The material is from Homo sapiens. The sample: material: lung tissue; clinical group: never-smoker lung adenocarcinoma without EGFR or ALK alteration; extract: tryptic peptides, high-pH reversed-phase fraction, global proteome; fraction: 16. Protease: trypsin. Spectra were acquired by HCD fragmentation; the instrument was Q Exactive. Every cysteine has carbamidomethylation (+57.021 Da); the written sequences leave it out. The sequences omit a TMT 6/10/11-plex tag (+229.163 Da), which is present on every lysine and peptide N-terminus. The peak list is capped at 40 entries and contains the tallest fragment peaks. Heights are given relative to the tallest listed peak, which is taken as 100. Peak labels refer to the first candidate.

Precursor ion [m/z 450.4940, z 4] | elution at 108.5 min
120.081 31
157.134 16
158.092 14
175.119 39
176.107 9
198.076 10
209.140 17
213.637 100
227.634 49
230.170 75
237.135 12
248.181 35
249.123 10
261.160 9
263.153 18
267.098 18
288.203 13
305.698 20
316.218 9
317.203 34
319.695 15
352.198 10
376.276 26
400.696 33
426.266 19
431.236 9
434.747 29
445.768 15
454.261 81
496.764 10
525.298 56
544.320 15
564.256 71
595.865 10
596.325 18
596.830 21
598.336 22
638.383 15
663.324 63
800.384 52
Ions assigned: 454.261 -> b2+ | 230.170 -> whole tag | 564.256 -> y4+ | 663.324 -> y5+ | 525.298 -> b3+ | 800.384 -> y6+ | 227.634 -> b2++ | 175.119 -> y1+ | 317.203 -> b1+ | 400.696 -> y6++ | 120.081 -> F immonium | 434.747 -> b6-H2O++ | 426.266 -> a2+ | 263.153 -> b3++ | 209.140 -> int. HV-CO | 319.695 -> b4++ | 638.383 -> b4+ | 158.092 -> y1-NH3+ | 237.135 -> int. HV | 352.198 -> int. TIH | 249.123 -> int. FT | 261.160 -> int. IF
Sequence: SHAIFTIHVCQTR (confidence 99%)
Precursor mass error: -2.3 ppm | Bond coverage: 8 of 12 | Protein match: Kinesin-like protein KIF21A (KIF21A, Q7Z4S6) | Taxon: Homo sapiens | Order not fixed by the main ion series: F5-I7, C10-T12